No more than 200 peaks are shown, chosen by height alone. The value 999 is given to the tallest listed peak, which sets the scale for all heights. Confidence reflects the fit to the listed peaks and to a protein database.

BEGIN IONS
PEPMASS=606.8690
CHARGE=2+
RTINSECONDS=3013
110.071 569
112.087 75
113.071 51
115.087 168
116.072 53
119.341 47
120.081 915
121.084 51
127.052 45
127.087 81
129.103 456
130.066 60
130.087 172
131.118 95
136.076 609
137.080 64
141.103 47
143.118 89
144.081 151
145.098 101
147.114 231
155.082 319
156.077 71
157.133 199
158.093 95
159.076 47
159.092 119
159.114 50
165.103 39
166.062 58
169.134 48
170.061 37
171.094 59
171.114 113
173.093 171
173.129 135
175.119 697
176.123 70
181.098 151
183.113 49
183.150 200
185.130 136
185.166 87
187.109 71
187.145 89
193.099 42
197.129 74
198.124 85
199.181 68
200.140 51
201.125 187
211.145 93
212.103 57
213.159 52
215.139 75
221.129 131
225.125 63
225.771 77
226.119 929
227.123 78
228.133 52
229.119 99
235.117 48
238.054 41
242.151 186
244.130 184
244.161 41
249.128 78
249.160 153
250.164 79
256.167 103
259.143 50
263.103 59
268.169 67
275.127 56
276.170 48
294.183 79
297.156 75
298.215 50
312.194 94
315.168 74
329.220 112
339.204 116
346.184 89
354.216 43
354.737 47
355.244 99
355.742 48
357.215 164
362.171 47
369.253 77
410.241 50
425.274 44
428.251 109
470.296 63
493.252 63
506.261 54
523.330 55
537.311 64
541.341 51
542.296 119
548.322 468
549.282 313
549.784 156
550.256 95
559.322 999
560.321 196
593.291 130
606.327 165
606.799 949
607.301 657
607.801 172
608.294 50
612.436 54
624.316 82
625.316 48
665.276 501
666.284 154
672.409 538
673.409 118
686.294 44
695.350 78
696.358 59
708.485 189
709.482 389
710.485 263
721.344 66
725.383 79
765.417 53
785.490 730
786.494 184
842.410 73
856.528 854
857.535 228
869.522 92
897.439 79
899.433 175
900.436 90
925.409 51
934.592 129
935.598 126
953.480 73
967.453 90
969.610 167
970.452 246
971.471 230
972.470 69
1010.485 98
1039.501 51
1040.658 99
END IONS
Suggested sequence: ATALALLPSVTR [very high, 99%]
PTMs: none
Calculated monoisotopic mass: 1211.7238 Da
Mass error: -0.3 ppm
Bond coverage: 8 of 11
Observed mass: 1211.723 Da
Fragment assignments: 112.087 is imm. R-NH3; 145.098 is a2; 155.082 is b2-H2O; 158.093 is y1-NH3; 173.093 is b2; 175.119 is y1; 176.123 is y1 13C; 226.119 is b3-H2O; 227.123 is b3-H2O 13C; 244.130 is b3; 256.167 is internal ALA; 259.143 is y2-NH3; 276.170 is y2; 298.215 is internal LAL; 329.220 is a4; 339.204 is b4-H2O; 357.215 is b4; 369.253 is internal ALAL; 410.241 is b5-H2O; 428.251 is b5; 523.330 is b6-H2O; 541.341 is b6; 542.296 is y5-NH3; 559.322 is y5; 560.321 is y5 13C; 672.409 is y6; 673.409 is y6 13C; 785.490 is y7; 786.494 is y7 13C; 856.528 is y8; 857.535 is y8 13C; 969.610 is y9; 1040.658 is y10

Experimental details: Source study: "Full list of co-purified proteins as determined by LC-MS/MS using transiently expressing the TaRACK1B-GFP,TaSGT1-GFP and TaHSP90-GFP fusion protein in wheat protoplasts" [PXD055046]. The specimen is from Triticum aestivum. Sample details: material: protoplasts; genotype: transient expression of TaSGT1-GFP; treatment: bait TaSGT1-GFP; time: 16 h after transfection; extract: immunoprecipitation eluate. Protein digestion was performed with trypsin. MS/MS fragmentation: HCD.